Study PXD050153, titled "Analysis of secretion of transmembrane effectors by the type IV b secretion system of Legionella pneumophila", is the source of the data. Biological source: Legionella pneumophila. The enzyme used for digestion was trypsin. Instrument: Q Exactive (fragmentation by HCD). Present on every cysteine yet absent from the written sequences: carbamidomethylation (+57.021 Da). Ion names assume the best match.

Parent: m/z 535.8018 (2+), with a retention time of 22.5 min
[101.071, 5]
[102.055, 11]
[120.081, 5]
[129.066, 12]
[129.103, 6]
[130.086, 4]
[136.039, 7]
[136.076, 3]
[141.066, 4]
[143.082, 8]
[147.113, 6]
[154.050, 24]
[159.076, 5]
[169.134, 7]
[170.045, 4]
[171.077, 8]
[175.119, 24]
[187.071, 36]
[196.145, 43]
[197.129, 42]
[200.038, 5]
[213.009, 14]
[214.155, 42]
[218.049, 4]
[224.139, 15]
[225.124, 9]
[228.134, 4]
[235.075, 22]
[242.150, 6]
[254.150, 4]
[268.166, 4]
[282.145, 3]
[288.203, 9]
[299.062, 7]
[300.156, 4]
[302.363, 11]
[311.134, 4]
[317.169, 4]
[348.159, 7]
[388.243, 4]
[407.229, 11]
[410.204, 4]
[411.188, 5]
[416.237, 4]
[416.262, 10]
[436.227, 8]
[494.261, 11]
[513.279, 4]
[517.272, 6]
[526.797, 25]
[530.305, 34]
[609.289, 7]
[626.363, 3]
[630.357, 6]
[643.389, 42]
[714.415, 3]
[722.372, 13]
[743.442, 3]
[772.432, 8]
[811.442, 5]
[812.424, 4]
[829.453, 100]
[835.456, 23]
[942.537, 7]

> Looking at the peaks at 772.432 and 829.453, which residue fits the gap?
Observed 57.021, residue mass 57.021, matched to glycine (G).

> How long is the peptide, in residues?
9 residues.

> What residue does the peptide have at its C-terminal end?
Residue: arginine (R).

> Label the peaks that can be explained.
{"829.45": "y_7", "643.39": "y_5", "214.16": "a_2", "187.07": "internal GE", "530.31": "y_4", "526.80": "precursor-H2O++", "175.12": "y_1", "224.14": "b_2-H2O", "102.06": "immonium E", "416.26": "y_3", "288.20": "y_2", "225.12": "b_2-NH3", "772.43": "y_6", "942.54": "y_8", "242.15": "b_2", "101.07": "a_1", "411.19": "b_4-NH3", "811.44": "y_7-H2O", "159.08": "internal GE-CO", "410.20": "b_4-H2O", "300.16": "internal IGE", "513.28": "y_4-NH3", "812.42": "y_7-NH3", "228.13": "internal LN", "626.36": "y_5-NH3", "282.15": "b_3-NH3"}

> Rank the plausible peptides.
QIGELNQIR, high, 99%

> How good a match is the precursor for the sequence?
The calculated m/z comes out at 535.8013, for an error of +1.0 ppm.

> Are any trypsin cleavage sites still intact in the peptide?
None were missed.

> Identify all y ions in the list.
y1, y2, y3, y4, y5, y6, y7 and y8.